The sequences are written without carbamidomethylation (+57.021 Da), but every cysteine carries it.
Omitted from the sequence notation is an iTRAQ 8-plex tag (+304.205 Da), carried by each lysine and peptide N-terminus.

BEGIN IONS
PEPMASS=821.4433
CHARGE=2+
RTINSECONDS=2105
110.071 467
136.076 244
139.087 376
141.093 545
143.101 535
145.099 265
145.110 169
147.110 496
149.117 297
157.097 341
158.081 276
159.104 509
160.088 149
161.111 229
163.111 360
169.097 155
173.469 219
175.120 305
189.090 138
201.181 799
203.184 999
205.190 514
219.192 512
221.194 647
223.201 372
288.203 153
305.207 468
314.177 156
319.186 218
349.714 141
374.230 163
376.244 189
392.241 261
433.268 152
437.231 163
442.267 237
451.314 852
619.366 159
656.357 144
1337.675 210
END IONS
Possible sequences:
  STYYADSVK (confidence 20%)
  QSVPYGM[+15.9949]ATVIR (confidence 15%)
Annotation (best match): 136.076 immonium Y | 392.241 b1 | 451.314 y1 | 656.357 b3

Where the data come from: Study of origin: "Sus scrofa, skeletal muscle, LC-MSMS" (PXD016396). Organism(s): Sus scrofa domesticus. Sample conditions: run type: fraction series; strain: Duroc x Landrace x Large White crossbred; material: longissimus dorsi skeletal muscle; multiplexed diets: control (1.31% lysine), lysine deficiency (0.83% lysine), lysine rescue, pooled reference; fraction: 10. Digestion: trypsin. MS2 spectra: HCD, acquired on Orbitrap Fusion.